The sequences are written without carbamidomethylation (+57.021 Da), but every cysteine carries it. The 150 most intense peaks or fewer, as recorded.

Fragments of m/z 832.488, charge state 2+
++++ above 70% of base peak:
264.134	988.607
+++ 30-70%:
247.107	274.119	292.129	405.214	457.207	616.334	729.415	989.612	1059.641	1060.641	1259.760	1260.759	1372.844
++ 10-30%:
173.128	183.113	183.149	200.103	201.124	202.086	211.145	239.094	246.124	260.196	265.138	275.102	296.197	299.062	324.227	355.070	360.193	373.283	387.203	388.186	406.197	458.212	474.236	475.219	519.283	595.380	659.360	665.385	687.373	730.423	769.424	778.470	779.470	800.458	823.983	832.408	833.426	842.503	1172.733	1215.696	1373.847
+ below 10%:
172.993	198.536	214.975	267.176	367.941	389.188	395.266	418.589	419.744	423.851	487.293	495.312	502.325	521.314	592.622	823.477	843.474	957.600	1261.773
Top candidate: QYISLAPILYEIIK
Reliability: firm
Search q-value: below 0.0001; Observed mass: 1662.961 Da
Matched peaks:
m/z 260.20: y2
m/z 373.28: y3
m/z 502.33: y4
m/z 665.39: y5
m/z 778.47: y6
m/z 988.61: y8
m/z 1059.64: y9
m/z 1172.73: y10
m/z 1259.76: y11
m/z 1372.84: y12
m/z 292.13: b2
m/z 405.21: b3
m/z 274.12: b2-H2O
m/z 275.10: b2-NH3
m/z 387.20: b3-H2O
m/z 388.19: b3-NH3
m/z 474.24: b4-H2O
m/z 475.22: b4-NH3
m/z 264.13: a2
m/z 823.48: prec-H2O 2+
m/z 173.13: internal IS-CO
m/z 183.11: internal IS-H2O
m/z 183.15: internal PI-CO
m/z 201.12: internal IS
m/z 211.15: internal PI
m/z 324.23: internal PIL
m/z 395.27: internal LAPI
m/z 406.20: internal LYE
m/z 487.29: internal PILY
m/z 519.28: internal ILYE
m/z 616.33: internal PILYE
m/z 729.42: internal PILYEI
m/z 265.14: a2 M+1
m/z 389.19: b3-NH3 M+1
m/z 730.42: internal PILYEI M+1
m/z 779.47: y6 M+1
m/z 823.98: prec-H2O 2+ M+1
m/z 989.61: y8 M+1
m/z 1060.64: y9 M+1
m/z 1260.76: y11 M+1
m/z 1261.77: y11 M+2
m/z 1373.85: y12 M+1

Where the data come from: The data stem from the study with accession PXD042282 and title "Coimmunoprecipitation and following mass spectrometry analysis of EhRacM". Source species: Entamoeba histolytica HM-1:IMSS. Experimental condition: strain: HM-1:IMSS; material: trophozoites; genotype: HA-EhRacM overexpression; treatment: DSP crosslinking; medium: BIS medium; extract: anti-HA co-immunoprecipitation eluate. Digestion: trypsin. Analysis was carried out on Orbitrap Fusion Lumos.